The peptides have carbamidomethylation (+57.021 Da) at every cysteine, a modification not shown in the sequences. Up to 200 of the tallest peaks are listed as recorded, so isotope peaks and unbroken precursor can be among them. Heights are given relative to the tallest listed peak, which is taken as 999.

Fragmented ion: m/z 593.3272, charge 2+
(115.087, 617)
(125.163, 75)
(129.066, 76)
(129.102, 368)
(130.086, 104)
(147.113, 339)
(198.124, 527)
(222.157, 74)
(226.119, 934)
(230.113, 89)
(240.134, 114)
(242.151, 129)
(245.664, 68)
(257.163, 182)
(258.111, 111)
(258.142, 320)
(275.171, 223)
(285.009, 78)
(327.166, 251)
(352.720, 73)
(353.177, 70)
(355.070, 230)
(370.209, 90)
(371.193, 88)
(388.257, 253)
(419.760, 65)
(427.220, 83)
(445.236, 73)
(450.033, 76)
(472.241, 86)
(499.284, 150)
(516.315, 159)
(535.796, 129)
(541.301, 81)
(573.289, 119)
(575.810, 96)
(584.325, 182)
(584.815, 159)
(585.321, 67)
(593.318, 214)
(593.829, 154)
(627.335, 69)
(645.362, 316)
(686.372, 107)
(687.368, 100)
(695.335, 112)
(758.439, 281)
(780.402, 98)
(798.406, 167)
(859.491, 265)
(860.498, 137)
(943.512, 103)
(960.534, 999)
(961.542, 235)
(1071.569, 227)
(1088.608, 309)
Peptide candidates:
* PQTTLEQLQK (prob. 99%)
PTMs: none; Formula: C51H88N14O18; Precursor mass error: -0.2 ppm; Matched intensity: 75%; Bond coverage: 9 of 9; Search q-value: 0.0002; From protein: 3-ketoacyl-CoA thiolase, mitochondrial (ACAA2, P42765); Organism: Homo sapiens; Order taken from the database: none
Annotation: 960.534 -> y8 | 226.119 -> b2 | 198.124 -> a2 | 129.102 -> y1-H2O | 147.113 -> y1 | 258.142 -> y2-NH3 | 645.362 -> y5 | 1088.608 -> y9 | 758.439 -> y6 | 859.491 -> y7 | 388.257 -> y3 | 327.166 -> b3 | 961.542 -> y8 isotope | 1071.569 -> y9-NH3 | 275.171 -> y2 | 584.325 -> precursor-H2O 2+ | 257.163 -> y2-H2O | 798.406 -> b7 | 516.315 -> y4 | 584.815 -> precursor-NH3 2+ | 499.284 -> y4-NH3 | 860.498 -> y7 isotope | 242.151 -> internal QL | 535.796 -> y9-H2O 2+ | 258.111 -> internal EQ | 130.086 -> y1-NH3 | 943.512 -> y8-NH3 | 780.402 -> b7-H2O | 370.209 -> internal QLQ | 230.113 -> internal QT | 371.193 -> internal LEQ | 472.241 -> internal TLEQ | 541.301 -> b5 | 627.335 -> y5-H2O | 585.321 -> precursor-NH3 2+ isotope

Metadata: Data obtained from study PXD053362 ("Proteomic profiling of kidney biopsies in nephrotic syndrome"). Sample species: Homo sapiens. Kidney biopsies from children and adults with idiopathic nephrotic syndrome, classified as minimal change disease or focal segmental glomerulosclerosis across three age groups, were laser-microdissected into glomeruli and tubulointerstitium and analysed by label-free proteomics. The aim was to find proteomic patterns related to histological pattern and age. The sample: material: laser-microdissected kidney biopsy tissue (FFPE); clinical group: idiopathic nephrotic syndrome. The protease used was trypsin. Acquired on Orbitrap Exploris 480 with HCD.